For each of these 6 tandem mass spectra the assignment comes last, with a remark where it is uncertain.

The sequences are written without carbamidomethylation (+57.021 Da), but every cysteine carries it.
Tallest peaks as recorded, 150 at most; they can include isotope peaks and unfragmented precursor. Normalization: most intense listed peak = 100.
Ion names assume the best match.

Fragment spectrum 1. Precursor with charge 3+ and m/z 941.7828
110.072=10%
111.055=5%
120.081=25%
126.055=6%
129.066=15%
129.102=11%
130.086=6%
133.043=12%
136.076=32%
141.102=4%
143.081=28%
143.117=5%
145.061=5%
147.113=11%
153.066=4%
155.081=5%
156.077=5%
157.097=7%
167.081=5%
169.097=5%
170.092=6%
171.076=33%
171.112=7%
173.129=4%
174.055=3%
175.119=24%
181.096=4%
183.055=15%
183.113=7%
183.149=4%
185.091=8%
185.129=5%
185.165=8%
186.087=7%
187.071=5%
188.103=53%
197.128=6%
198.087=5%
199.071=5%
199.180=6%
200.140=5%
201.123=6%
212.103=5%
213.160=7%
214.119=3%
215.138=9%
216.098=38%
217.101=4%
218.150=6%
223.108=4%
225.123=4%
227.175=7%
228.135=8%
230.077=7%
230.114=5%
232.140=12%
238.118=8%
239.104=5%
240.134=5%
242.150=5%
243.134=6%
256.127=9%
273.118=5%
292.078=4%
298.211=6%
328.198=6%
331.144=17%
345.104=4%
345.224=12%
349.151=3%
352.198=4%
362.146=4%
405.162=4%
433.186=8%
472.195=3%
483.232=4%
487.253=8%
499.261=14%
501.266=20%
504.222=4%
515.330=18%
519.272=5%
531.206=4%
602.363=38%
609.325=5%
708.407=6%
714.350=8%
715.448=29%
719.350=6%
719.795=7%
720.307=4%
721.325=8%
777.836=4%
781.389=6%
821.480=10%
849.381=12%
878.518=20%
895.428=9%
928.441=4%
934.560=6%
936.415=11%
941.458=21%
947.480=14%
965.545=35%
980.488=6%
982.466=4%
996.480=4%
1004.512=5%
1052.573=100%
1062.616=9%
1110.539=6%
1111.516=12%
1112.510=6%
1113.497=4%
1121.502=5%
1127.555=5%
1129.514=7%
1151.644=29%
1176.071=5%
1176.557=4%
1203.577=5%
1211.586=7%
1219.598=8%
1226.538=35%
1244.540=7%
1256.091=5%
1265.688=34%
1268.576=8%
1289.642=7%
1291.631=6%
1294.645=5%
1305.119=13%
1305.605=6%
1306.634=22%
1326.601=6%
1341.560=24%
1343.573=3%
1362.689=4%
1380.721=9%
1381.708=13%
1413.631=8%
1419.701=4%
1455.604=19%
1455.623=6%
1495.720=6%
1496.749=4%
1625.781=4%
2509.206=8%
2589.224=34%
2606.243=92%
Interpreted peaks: y1 +R = 175.119, y2 +G = 232.140, y3 +L = 345.224, y5 +GL = 515.330, y6 +S = 602.363, y7 +L = 715.448, y8 +Y = 878.518, y9 +S = 965.545, y10 +S = 1052.573, y11 +V = 1151.644, y12 +N = 1265.688, y13 +N[+0.9840] = 1380.721, y14 +D = 1495.720, y22++ = 1176.071, y23++ +A = 1211.586, y24 +S = 2509.206, y25 +P = 2606.243, b2 +NT = 216.098, b7 = 714.350, b10 +PAN = 996.480, b11 +N = 1110.539, b13 +SE = 1326.601, b14++ +D = 721.325, y3-NH3 = 328.198, y13-H2O = 1362.689, y25-NH3 = 2589.224, b2-H2O = 198.087, b2-NH3 = 199.071, a2 = 188.103, internal PA-CO = 141.102, internal GL-CO = 143.117, internal SG = 145.061, internal PS-CO = 157.097, internal PS-H2O = 167.081, internal PA = 169.097, internal GL = 171.112, internal LS-CO = 173.129, internal LS-H2O = 183.113, internal PS = 185.091, internal AN = 186.087, internal LL-CO = 199.180, internal LS = 201.123, internal NV = 214.119, internal LL = 227.175, internal N[+0.9840]N = 230.077, internal DN[+0.9840]N = 345.104, internal PSASR = 499.261, imm. Y = 136.076, b2 13C = 217.101
Assignment: NTPSASRPANNSEDN[+0.9840]NVSSYLSGLLGR picked at isotope +2 (prob. 0.80); else NTPSASRPANNSEDNN[+0.9840]VSSYLSGLLGR picked at isotope +2 (prob. 0.10)

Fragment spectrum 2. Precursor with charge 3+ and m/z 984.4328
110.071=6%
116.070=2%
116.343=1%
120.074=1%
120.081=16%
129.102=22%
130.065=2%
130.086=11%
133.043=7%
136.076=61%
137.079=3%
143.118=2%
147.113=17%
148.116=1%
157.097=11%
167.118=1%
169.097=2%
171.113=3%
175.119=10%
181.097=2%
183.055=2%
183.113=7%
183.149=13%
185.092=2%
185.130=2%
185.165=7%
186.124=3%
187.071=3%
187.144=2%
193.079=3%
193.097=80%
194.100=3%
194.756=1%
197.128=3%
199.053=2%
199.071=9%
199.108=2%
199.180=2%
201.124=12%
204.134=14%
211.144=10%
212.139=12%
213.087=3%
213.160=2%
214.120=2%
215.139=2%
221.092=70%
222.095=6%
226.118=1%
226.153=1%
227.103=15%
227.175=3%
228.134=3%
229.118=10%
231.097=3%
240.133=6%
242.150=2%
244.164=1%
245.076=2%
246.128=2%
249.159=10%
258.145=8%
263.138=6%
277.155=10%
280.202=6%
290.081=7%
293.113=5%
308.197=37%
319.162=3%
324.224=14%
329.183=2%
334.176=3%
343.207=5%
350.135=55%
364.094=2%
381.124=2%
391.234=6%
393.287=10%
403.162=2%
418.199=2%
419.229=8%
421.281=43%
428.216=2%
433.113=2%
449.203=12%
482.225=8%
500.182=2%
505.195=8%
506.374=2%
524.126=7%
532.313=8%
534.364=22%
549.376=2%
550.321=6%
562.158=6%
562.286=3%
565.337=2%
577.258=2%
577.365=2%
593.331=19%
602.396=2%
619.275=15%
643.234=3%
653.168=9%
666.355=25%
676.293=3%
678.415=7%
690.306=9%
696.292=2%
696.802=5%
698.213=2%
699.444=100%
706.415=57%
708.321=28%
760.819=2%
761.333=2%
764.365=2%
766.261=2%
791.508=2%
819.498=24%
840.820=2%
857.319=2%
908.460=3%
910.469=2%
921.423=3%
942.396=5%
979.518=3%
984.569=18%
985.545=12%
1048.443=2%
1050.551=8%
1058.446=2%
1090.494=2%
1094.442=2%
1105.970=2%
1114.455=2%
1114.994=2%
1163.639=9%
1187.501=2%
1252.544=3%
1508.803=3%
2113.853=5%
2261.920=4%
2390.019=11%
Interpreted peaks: y1 +K = 147.113, y2 +G = 204.134, y3 +D = 319.162, y4 +Y = 482.225, y6 +PE = 708.321, y16++ = 942.396, y18 +TE = 2113.853, y20 +YL = 2390.019, b2 +GY = 221.092, b3 +E = 350.135, b4 +V = 449.203, b5 +L = 562.286, y1-H2O = 129.102, y1-NH3 = 130.086, y2-H2O = 186.124, y6-H2O = 690.306, a2 = 193.097, internal PEYD = 505.195, imm. C(cam) = 133.043, imm. Y = 136.076, imm. Y 13C = 137.079, y1 13C = 148.116, a2 13C = 194.100, b2 13C = 222.095
Assignment: GYEVLYLTEAVDEYCLSSLPEYDGK with a calcium ion in place of two protons (+37.947 Da); the site is not settled (prob. 0.90)

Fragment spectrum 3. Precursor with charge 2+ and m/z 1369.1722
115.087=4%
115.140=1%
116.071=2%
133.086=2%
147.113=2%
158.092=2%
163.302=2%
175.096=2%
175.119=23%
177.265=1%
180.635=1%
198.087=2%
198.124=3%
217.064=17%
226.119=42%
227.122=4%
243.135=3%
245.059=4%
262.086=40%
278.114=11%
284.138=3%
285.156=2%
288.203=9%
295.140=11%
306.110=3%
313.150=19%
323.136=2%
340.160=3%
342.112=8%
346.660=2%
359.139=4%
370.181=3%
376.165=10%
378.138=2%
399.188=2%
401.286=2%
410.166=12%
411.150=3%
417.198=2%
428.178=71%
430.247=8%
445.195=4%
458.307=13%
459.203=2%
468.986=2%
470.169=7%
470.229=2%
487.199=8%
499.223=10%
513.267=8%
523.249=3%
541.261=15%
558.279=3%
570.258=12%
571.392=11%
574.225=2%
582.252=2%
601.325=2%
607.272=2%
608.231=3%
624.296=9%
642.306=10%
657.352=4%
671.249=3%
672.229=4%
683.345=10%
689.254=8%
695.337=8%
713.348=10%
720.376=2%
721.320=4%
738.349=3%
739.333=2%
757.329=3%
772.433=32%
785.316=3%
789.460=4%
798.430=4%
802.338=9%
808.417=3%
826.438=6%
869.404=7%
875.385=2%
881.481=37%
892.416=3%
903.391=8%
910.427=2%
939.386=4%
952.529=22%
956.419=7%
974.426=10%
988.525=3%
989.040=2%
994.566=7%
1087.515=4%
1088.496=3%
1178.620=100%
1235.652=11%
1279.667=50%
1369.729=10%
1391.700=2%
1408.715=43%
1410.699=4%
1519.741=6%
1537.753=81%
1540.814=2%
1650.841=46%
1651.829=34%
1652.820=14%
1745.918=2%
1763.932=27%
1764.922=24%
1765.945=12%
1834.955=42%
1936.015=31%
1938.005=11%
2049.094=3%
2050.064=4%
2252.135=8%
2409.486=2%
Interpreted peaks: y1 +R = 175.119, y2 +I = 288.203, y3 +L = 401.286, y4 +G = 458.307, y5 +L = 571.392, y6 +W[+31.9898] = 789.460, y7 +Y = 952.529, y9 +PE = 1178.620, y10 +T = 1279.667, y11 +E = 1408.715, y12 +E = 1537.753, y13 +L = 1650.841, y14 +L = 1763.932, y15 +A = 1834.955, y16 +T = 1936.015, y17 +L = 2049.094, b2 +M[+15.9949]N = 262.086, b3 +P = 359.139, b4 +Q = 487.199, b5 +S = 574.225, b6 +D = 689.254, b7 +L = 802.338, b8 +T = 903.391, b9 +A = 974.426, b10 +L = 1087.515, y1-NH3 = 158.092, y6-NH3 = 772.433, y11-NH3 = 1391.700, y12-H2O = 1519.741, y14-H2O = 1745.918, b2-CH4SO = 198.087, b2-NH3 = 245.059, b3-CH4SO = 295.140, b3-NH3 = 342.112, b4-NH3 = 470.169, b6-H2O = 671.249, b6-NH3 = 672.229, b7-NH3 = 785.316, b9-CH4SO = 910.427, b9-H2O = 956.419, a4 = 459.203, internal PQ-CO = 198.124, internal PQ = 226.119, internal LE = 243.135, internal PQS = 313.150, internal NPQ = 340.160, internal SDLT = 417.198, internal PQSD = 428.178, internal PQSDL = 541.261, internal PEYW[+31.9898] = 608.231, internal PQSDLT = 642.306, internal PEYW[+31.9898]L = 721.320, internal PQ 13C = 227.122, y14 13C = 1764.922
Assignment: M[+15.9949]NPQSDLTALLEETPEYW[+31.9898]LGLIR (prob. 0.90)
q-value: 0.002

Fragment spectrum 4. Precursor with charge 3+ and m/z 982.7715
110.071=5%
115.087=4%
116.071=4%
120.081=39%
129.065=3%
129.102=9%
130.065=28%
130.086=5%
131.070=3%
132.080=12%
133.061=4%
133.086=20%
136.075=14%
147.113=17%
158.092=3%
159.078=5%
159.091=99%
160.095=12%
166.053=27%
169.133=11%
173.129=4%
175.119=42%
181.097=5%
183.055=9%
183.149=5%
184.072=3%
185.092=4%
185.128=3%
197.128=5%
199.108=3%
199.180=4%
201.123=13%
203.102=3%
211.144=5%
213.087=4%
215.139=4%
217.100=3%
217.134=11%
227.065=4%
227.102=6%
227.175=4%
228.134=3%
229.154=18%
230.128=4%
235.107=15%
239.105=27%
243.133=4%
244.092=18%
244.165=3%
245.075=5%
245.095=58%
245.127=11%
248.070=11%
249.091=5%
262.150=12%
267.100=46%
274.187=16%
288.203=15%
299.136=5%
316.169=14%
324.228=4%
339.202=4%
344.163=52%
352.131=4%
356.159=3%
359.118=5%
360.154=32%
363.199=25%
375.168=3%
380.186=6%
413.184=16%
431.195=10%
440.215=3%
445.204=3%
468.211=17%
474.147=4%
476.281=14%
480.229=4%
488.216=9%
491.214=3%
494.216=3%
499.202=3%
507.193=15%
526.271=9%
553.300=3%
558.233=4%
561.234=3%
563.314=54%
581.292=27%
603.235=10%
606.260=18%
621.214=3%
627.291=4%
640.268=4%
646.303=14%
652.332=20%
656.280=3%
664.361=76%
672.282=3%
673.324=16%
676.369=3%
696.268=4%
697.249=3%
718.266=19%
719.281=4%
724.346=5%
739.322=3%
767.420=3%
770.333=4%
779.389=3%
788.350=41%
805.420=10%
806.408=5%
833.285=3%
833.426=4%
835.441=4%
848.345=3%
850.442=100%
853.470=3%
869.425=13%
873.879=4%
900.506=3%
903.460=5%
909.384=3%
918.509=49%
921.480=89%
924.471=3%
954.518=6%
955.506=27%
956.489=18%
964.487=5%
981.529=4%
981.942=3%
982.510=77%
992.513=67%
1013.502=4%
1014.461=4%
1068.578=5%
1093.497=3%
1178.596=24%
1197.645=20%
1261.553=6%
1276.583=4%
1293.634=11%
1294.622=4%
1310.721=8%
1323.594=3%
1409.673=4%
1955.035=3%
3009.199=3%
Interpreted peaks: y1 +R = 175.119, y2 +S = 262.150, y3 +T = 363.199, y4 +L = 476.281, y5 +S = 563.314, y6 +T = 664.361, y7 +W = 850.442, y8 +A = 921.480, y9 +A = 992.513, y10 +W = 1178.596, y11 +D = 1293.634, b3 +DFP = 360.154, b4 +M[+15.9949] = 507.193, b5 +V = 606.260, y1-NH3 = 158.092, y2-NH3 = 245.127, y4-NH3++ = 230.128, y7-NH3 = 833.426, y8-H2O = 903.460, y10-NH3++ = 581.292, y11-NH3 = 1276.583, b2-H2O = 245.095, a2 = 235.107, internal SI-CO = 173.129, internal DP-CO = 185.092, internal LT-H2O = 197.128, internal SI = 201.123, internal DP = 213.087, internal LT = 215.139, internal ED-H2O = 227.065, internal IE = 243.133, internal DQ = 244.092, internal ED = 245.075, internal PM[+15.9949]V = 344.163, internal DQD = 359.118, internal WTS = 375.168, internal PM[+15.9949]VS = 431.195, internal DQDD = 474.147, internal PFDQ = 488.216, internal PM[+15.9949]VSIE = 673.324, internal PFDQDD = 718.266, imm. F = 120.081, imm. W = 159.091, imm. W 13C = 160.095
Assignment: DFPM[+15.9949]VSIEDPFDQDDWAAWTSLTSR picked at isotope +1 (prob. 0.98)
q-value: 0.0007

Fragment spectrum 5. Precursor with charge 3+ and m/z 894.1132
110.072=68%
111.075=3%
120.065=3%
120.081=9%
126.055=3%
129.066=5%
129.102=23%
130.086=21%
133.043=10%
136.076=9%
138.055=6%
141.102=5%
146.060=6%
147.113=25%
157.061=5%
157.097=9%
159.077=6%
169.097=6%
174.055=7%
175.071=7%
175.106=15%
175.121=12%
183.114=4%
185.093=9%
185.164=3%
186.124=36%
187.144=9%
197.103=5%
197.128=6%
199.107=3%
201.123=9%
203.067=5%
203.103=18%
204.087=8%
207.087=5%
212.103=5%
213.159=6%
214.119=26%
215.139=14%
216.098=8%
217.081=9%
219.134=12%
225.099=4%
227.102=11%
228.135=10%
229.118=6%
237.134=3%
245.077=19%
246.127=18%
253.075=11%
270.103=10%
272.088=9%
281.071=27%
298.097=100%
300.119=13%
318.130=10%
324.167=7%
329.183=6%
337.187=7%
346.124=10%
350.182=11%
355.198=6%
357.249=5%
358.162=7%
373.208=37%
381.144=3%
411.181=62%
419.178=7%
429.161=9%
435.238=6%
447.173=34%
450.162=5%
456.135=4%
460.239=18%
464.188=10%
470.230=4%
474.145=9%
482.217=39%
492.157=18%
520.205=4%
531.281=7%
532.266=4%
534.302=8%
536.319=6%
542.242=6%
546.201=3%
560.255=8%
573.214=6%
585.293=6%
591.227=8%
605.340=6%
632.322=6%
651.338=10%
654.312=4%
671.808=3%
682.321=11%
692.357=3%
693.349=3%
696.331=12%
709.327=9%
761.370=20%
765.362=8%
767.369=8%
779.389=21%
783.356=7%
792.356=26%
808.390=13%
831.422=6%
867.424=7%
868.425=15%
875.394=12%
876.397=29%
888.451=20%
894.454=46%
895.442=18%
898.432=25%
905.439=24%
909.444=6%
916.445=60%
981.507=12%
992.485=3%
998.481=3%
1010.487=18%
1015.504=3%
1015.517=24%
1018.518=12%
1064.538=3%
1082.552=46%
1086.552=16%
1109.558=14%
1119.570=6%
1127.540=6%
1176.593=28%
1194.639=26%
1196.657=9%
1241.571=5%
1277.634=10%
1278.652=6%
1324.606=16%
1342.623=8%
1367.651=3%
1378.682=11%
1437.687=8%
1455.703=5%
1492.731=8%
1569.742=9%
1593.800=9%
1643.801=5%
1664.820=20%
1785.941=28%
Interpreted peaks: y1 +K = 147.113, y3 +PE = 373.208, y4 +S = 460.239, y5 +A = 531.281, y6 +T = 632.322, y7 +C = 792.356, y8 +L = 905.439, y9 +L = 1018.518, y10 +T = 1119.570, y11 +G = 1176.593, y12 +T = 1277.634, y13 +T = 1378.682, y14 +N = 1492.731, y16 +AT = 1664.820, b2 +CH = 298.097, b3 +L = 411.181, b4 +A = 482.217, b6 +PI = 692.357, b7 +S = 779.389, b8 +H = 916.445, b9 +V = 1015.517, b10 +A = 1086.552, y1-H2O = 129.102, y1-NH3 = 130.086, y3-H2O = 355.198, b7-H2O = 761.370, b8-H2O = 898.432, b11-H2O++ = 585.293, b16-H2O = 1643.801, b19-H2O++ = 1015.504, a1 = 133.043, a2 = 270.103, a8 = 888.451, internal AP-CO = 141.102, internal SP-CO = 157.097, internal TG = 159.077, internal AP = 169.097, internal TT-CO = 175.106, internal IS-H2O = 183.114, internal SP = 185.093, internal TL-CO = 187.144, internal SH-CO = 197.103, internal TL-H2O = 197.128, internal PE-CO = 199.107, internal IS = 201.123, internal TT = 203.103, internal SH-H2O = 207.087, internal TL = 215.139, internal TN = 216.098, internal SH = 225.099, internal PE = 227.102, internal HV = 237.134, internal SHV = 324.167, internal PISH = 435.238, internal PISHV = 534.302, internal PISHVA = 605.340, imm. H = 110.072, imm. H 13C = 111.075
Assignment: CHLAPISHVATNTTGTLLCTASPEK picked at isotope +1 (prob. 0.99)
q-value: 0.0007

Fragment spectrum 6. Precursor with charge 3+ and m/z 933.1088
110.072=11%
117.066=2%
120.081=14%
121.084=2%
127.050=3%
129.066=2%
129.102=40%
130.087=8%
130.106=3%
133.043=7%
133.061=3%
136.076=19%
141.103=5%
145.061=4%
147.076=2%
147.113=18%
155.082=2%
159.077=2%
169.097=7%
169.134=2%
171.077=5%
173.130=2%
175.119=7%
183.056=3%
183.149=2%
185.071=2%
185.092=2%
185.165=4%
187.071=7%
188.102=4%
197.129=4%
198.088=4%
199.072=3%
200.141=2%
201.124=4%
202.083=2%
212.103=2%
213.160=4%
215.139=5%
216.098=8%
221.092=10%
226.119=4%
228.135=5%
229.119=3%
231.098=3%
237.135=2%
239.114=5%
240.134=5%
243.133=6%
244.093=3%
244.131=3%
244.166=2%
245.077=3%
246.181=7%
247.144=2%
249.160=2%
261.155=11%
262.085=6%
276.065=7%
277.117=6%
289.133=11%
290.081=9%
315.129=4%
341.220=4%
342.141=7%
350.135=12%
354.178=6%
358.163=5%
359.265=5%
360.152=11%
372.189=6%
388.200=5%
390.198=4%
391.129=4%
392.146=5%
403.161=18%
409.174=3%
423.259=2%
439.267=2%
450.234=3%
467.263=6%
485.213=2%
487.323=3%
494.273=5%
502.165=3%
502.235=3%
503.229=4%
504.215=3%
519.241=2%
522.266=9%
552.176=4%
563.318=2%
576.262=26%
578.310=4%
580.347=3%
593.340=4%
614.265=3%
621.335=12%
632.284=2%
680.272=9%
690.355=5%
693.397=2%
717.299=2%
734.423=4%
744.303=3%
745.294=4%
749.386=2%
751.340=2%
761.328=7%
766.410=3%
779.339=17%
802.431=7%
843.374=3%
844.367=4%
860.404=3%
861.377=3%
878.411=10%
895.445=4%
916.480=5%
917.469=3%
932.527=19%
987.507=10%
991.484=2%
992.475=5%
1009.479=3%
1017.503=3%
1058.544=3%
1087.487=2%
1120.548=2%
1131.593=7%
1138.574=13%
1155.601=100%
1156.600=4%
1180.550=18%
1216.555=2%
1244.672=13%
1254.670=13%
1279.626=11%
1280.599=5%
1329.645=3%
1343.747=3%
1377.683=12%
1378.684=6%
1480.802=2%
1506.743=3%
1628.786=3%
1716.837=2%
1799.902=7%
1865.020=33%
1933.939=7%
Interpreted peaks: y1 +K = 147.113, y2 +N = 261.155, y3 +E = 390.198, y4 +E = 519.241, y5 +G = 576.262, y7 +LL = 802.431, y8 +N = 916.480, y9 +A = 987.507, y10 +A = 1058.544, y11 +P = 1155.601, y11++ = 578.310, y12 +V = 1254.670, y17 = 1933.939, b2 +GS = 145.061, b4 +NT = 360.152, b8 = 861.377, y1-H2O = 129.102, y1-NH3 = 130.087, y2-NH3 = 244.131, y3-H2O = 372.189, y11-NH3 = 1138.574, b2-H2O = 127.050, b4-H2O = 342.141, b7-H2O = 744.303, b8-H2O = 843.374, a2 = 117.066, internal PAA = 240.134, internal NLL = 341.220, internal PAAN = 354.178, internal CKV = 388.200, internal TCE = 391.129, internal FED = 392.146, internal PAANL = 467.263, internal CELV = 502.235, internal DCKV = 503.229, internal TCEL = 504.215, internal FEDC = 552.176, internal PAANLL = 580.347, imm. F = 120.081, imm. C(cam) = 133.043, imm. F 13C = 121.084, y1-H2O 13C = 130.106, y11 13C = 1156.600
Assignment: GSNTCELVFEDCKVPAANLLGEENK picked at isotope +3 (prob. 0.99)
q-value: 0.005

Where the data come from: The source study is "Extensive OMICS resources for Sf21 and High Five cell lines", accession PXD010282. Species in the dataset: Spodoptera frugiperda and Trichoplusia ni. Digestion: trypsin. Fragments with a clear isotope pattern were recalculated as singly charged ions.